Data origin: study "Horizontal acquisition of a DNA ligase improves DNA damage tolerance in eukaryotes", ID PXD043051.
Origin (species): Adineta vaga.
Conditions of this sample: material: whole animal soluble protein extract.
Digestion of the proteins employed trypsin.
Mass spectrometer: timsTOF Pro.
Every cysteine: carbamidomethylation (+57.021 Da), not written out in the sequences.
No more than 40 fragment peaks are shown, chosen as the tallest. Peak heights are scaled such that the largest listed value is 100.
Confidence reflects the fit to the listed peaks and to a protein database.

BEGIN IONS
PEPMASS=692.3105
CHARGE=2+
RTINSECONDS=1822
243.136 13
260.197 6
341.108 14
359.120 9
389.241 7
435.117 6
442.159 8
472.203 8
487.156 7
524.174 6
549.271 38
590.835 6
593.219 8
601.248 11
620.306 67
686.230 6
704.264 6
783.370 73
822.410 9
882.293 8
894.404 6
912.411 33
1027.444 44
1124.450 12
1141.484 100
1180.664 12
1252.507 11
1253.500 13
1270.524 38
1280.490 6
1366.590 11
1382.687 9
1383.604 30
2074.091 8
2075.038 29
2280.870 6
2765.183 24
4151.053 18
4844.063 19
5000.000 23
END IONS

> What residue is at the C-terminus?
Lysine [K].

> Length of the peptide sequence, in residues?
It contains 11 residues.

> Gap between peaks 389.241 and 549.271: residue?
Here the gap is 160.030, a match for cysteine (C) with carbamidomethylation with its residue mass of 160.031.

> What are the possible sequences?
IENDEYACEIK, probability 99%

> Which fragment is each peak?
{"243.136": "b2+", "260.197": "y2+", "341.108": "int(END-H2O)", "359.120": "int(END)", "389.241": "y3+", "472.203": "b4+", "549.271": "y4+", "601.248": "b5+", "620.306": "y5+", "783.370": "y6+", "894.404": "y7-H2O+", "912.411": "y7+", "1027.444": "y8+", "1124.450": "y9-NH3+", "1141.484": "y9+", "1252.507": "y10-H2O+", "1253.500": "y10-NH3+", "1270.524": "y10+", "1383.604": "parent+"}

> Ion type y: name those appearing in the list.
y2, y3, y4, y5, y6, y7, y8, y9 and y10.